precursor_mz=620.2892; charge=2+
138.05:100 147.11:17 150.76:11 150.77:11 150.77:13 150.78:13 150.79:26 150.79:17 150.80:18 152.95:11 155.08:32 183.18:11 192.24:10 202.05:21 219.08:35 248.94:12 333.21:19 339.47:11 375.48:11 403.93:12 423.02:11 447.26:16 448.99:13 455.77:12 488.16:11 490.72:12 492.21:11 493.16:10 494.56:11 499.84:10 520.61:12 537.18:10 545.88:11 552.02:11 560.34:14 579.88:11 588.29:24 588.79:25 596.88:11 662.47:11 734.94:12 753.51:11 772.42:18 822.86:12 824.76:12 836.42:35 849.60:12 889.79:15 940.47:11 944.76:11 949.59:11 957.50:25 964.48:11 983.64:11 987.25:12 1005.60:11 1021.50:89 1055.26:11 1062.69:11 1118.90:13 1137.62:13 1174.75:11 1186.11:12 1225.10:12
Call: AM(+15.99)GQEM(+15.99)INSVK
Reliability: confident, 99%
Modified residues: oxidation on M2 and oxidation on M6; Chemical formula: C49H86N14O19S2; Calculated monoisotopic mass: 1238.5635 Da; Error: +0.3 ppm; Explained intensity: 33%; Cleavages seen: 7 of 10; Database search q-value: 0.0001; Protein match: Eukaryotic translation initiation factor 5A (CHLRE_02g097400v5, A8I297); Protein's organism: Chlamydomonas reinhardtii; Measured neutral mass: 1238.564 Da
Fragment annotation: y1 147.11, y3 333.21, y4 447.26, y5 560.34, y7 836.42, y8 964.48, y9 1021.50, b2 219.08, y7-CH4SO 772.42, y9-CH4SO 957.50, b2-CH4SO 155.08, parent-CH4SO++ 588.29, parent-CH4SO++ iso1 588.79

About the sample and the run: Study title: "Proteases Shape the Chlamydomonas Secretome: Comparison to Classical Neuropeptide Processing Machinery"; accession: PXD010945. Origin (species): Chlamydomonas reinhardtii. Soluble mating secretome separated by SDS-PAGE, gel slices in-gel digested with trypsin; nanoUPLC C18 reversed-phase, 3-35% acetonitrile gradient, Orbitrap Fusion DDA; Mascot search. The sample: material: soluble secretome of mating gametes; extract: SDS-PAGE gel slice, tryptic digest. Proteolysis: trypsin. The mass spectrometer was Orbitrap Fusion.